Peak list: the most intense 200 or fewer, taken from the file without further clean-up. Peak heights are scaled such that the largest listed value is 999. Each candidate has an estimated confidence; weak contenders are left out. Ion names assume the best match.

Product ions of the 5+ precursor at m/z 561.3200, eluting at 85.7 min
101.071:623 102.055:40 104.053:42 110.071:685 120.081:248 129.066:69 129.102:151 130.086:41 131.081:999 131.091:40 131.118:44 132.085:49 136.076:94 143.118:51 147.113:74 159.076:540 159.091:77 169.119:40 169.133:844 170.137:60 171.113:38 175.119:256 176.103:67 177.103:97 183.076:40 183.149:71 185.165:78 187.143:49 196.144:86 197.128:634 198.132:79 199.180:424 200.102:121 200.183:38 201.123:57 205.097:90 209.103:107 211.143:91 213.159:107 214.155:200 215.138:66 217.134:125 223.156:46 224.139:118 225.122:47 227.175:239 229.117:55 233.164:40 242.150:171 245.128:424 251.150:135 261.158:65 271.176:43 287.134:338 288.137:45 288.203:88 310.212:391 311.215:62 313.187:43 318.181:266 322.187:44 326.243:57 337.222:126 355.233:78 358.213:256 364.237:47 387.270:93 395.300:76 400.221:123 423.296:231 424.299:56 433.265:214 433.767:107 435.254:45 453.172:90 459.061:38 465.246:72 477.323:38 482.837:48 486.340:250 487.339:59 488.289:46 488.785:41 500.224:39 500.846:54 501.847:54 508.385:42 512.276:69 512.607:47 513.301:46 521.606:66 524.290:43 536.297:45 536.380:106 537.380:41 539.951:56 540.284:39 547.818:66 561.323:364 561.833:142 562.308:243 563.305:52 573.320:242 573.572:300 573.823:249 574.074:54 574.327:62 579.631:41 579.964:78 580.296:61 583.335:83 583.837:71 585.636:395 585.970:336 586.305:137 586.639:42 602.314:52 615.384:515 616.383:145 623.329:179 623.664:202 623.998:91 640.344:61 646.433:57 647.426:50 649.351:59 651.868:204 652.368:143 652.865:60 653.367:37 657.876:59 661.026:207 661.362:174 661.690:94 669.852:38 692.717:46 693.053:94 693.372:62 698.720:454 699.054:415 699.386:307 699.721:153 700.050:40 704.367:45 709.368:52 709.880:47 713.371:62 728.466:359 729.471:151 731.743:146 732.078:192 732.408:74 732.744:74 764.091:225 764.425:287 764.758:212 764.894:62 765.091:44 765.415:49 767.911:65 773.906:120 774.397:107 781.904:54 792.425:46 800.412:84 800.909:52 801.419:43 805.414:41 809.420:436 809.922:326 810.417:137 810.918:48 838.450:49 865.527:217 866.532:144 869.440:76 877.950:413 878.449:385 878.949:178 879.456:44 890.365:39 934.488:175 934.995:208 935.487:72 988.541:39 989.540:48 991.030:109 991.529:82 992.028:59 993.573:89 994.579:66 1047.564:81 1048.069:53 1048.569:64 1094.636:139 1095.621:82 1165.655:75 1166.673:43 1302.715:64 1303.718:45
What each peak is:
* 175.119 = y1
* 288.203 = y2
* 387.270 = y3
* 486.340 = y4
* 615.384 = y5
* 728.466 = y6
* 865.527 = y7
* 433.265 = y7++
* 993.573 = y8
* 1094.636 = y9
* 547.818 = y9++
* 1165.655 = y10
* 583.335 = y10++
* 1302.715 = y11
* 651.868 = y11++
* 773.906 = y13++
* 809.420 = y14++
* 539.951 = y14+++
* 877.950 = y15++
* 585.636 = y15+++
* 934.488 = y16++
* 623.329 = y16+++
* 991.030 = y17++
* 661.026 = y17+++
* 1047.564 = y18++
* 698.720 = y18+++
* 731.743 = y19+++
* 764.091 = y20+++
* 159.076 = b2
* 287.134 = b3
* 400.221 = b4
* 513.301 = b5
* 271.176 = y2-NH3
* 488.289 = y8-H2O++
* 488.785 = y8-NH3++
* 764.894 = y13-H2O++
* 800.412 = y14-H2O++
* 869.440 = y15-NH3++
* 131.081 = a2
* 169.133 = int(PV-CO)
* 183.149 = int(LP-CO)
* 185.165 = int(VL-CO)
* 197.128 = int(PV)
* 199.180 = int(LL-CO)
* 200.102 = int(AQ)
* 201.123 = int(EV-CO)
* 209.103 = int(HA)
* 211.143 = int(LP)
* 213.159 = int(VL)
* 214.155 = int(QL-CO)
* 223.156 = int(LH-CO)
* 227.175 = int(LL)
* 229.117 = int(EV)
* 242.150 = int(QL)
* 251.150 = int(LH)
* 310.212 = int(LPV)
* 313.187 = int(AQL)
* 322.187 = int(LHA)
* 326.243 = int(VLL)
* 355.233 = int(QLL)
* 364.237 = int(LLH)
* 423.296 = int(LLPV)
* 453.172 = int(HAED)
* 536.380 = int(PVLLL)
* 101.071 = immonium Q
* 102.055 = immonium E
* 110.071 = immonium H
* 132.085 = a2 iso1
* 170.137 = int(PV-CO) iso1
* 198.132 = int(PV) iso1
* 200.183 = int(LL-CO) iso1
* 288.137 = b3 iso1
* 311.215 = int(LPV) iso1
* 424.299 = int(LLPV) iso1
* 433.767 = y7++ iso1
* 487.339 = y4 iso1
* 537.380 = int(PVLLL) iso1
* 540.284 = y14+++ iso1
* 583.837 = y10++ iso1
* 585.970 = y15+++ iso1
* 586.305 = y15+++ iso2
* 586.639 = y15+++ iso3
* 616.383 = y5 iso1
* 623.664 = y16+++ iso1
* 623.998 = y16+++ iso2
* 652.368 = y11++ iso1
* 652.865 = y11++ iso2
* 653.367 = y11++ iso3
* 661.362 = y17+++ iso1
* 699.054 = y18+++ iso1
* 699.386 = y18+++ iso2
* 699.721 = y18+++ iso3
* 729.471 = y6 iso1
* 732.078 = y19+++ iso1
* 732.408 = y19+++ iso2
* 732.744 = y19+++ iso3
* 764.425 = y20+++ iso1
* 764.758 = y20+++ iso2
* 765.091 = y20+++ iso3
* 800.909 = y14-H2O++ iso1
* 809.922 = y14++ iso1
* 810.417 = y14++ iso2
* 810.918 = y14++ iso3
* 866.532 = y7 iso1
* 878.449 = y15++ iso1
* 878.949 = y15++ iso2
* 879.456 = y15++ iso3
* 934.995 = y16++ iso1
* 991.529 = y17++ iso1
* 992.028 = y17++ iso2
* 994.579 = y8 iso1
* 1048.069 = y18++ iso1
* 1048.569 = y18++ iso2
* 1303.718 = y11 iso1
Possible peptides: {"SAQLLPVLLLHAEDHATQHLEVVLR": "99%"}
Elemental formula: C126H208N36O36 | Calculated mass: 2801.5552 Da | Error: +3.0 ppm | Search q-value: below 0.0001 | Protein: Dynein axonemal assembly factor 5 (DNAAF5, Q86Y56) | Protein's organism: Homo sapiens | Neutral mass: 2801.564 Da | Residues the ladder does not order: S1-A2, E13-D14

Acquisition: Source organism: Homo sapiens. Sample conditions: strain: VCaP; material: prostate cancer cell line. The enzyme used for digestion was trypsin. Measured on Q Exactive Plus (HCD).